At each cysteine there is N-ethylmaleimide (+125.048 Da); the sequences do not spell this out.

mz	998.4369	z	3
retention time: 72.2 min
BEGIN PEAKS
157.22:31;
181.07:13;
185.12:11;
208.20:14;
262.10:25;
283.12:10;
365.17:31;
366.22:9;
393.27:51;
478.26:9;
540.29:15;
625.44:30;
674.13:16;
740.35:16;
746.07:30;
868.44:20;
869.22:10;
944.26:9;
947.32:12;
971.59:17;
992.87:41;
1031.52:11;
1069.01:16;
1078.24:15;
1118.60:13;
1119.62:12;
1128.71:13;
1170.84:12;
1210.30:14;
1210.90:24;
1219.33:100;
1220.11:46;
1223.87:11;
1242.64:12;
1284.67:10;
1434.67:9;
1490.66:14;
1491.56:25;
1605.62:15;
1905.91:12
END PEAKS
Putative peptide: QPAIM[Oxidation]PGQSYGLEDGSCSYKDFSESR 0.99
Mods: oxidation on M5; Elemental formula: C127H189N33O47S2; Calculated monoisotopic mass: 2992.2855 Da; Precursor mass error: +1.1 ppm; Explained intensity: 66%; Bond coverage: 13 of 25; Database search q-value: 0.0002; Precursor neutral mass: 2992.289 Da; Residues the ladder does not order: Q1-M5, G7-Q8, S9-E13, G15-S16, S23-E24, S25-R26
Peak identities: 157.22 = y1-H2O, 208.20 = b2-H2O, 262.10 = y2, 393.27 = b4-NH3, 478.26 = y4, 540.29 = b5-NH3, 625.44 = y5, 674.13 = y10(2+), 740.35 = y6, 746.07 = y12(2+), 868.44 = y7, 944.26 = y16-H2O(2+) or y16-NH3(2+), 992.87 = parent-H2O(3+), 1031.52 = y8, 1069.01 = y18-H2O(2+), 1078.24 = y18(2+), 1118.60 = y9, 1170.84 = y20(2+), 1210.30 = y21-H2O(2+), 1219.33 = y21(2+), 1242.64 = b12-NH3, 1490.66 = y12, 1605.62 = y13

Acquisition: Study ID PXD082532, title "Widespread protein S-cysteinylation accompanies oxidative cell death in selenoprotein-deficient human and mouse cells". Species listed for the study: Homo sapiens and Mus musculus. Recorded for this sample: extract: in-gel tryptic digest. The peptides come from proteins digested with trypsin. The mass spectrometer used was Orbitrap Fusion Lumos, with HCD as the fragmentation method. Low-resolution MS/MS; allow 0.5 m/z on fragment masses.